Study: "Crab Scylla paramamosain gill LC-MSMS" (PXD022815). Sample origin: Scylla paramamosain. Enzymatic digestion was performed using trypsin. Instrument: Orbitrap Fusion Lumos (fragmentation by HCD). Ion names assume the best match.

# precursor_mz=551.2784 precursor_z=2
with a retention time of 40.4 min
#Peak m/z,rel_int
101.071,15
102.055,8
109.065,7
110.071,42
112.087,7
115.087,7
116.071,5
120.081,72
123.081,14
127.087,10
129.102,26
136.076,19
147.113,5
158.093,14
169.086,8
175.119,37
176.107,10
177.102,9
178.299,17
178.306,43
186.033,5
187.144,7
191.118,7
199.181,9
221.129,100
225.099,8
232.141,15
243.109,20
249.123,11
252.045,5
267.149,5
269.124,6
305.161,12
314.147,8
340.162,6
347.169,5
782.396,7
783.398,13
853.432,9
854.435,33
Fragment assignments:
- imm(R-NH3), 112.09
- imm(F), 120.08
- y1-NH3, 158.09
- y1, 175.12
- a2, 221.13
- internal AGN, 243.11
- b2, 249.12
- y2-NH3, 305.16
- internal AGNA, 314.15
- y7, 782.40
- y8, 853.43
Assignment: TFAGNAAFFR
Probability correct: 50%